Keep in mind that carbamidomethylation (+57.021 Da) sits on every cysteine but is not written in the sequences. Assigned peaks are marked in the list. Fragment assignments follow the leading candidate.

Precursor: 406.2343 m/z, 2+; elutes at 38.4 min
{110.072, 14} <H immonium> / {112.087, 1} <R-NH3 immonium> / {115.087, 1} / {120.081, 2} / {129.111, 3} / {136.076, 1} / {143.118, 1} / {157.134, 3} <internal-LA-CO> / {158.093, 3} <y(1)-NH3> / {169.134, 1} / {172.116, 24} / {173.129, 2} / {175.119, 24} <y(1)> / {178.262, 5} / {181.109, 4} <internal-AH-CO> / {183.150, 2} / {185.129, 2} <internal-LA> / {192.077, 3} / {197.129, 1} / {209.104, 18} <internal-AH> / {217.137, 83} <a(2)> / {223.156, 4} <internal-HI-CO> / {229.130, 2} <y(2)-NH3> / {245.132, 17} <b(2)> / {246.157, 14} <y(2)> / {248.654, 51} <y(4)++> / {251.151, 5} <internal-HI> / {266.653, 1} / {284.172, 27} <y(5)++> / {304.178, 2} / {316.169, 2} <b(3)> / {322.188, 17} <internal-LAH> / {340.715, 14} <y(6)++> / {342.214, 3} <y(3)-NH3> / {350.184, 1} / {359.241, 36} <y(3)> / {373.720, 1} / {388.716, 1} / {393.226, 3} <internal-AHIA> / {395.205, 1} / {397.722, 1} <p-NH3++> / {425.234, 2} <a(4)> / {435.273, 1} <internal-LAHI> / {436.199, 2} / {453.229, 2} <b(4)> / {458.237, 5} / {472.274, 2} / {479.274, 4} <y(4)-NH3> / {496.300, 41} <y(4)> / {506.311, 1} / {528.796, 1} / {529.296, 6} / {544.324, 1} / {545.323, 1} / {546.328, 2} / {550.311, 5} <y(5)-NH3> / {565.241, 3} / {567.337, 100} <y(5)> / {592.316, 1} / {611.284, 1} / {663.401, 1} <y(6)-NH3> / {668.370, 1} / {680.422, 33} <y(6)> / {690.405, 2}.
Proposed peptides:
1. MLAHIAR: almost certain, 99%
Modifications: none
Calculated mass: 810.4534 Da
Share of listed intensity explained: 86%
Bonds covered: 6 of 6
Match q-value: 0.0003
Protein: Sulfite reductase (NADPH) protein (cysI, Q2K8U0)
Organism: Rhizobium etli
Order not fixed by the main ion series: none

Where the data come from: The sample is from Rhizobium etli CFN 42. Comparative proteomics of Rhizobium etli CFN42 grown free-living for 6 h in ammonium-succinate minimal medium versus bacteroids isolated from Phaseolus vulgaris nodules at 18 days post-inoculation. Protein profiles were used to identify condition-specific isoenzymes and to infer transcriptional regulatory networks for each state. Experimental condition: strain: CFN42; material: free-living cells; setting: free-living culture; time: 6 h growth; medium: minimal medium with ammonium chloride and succinate. The digest was prepared with trypsin. Fragmentation by HCD; spectra measured on LTQ.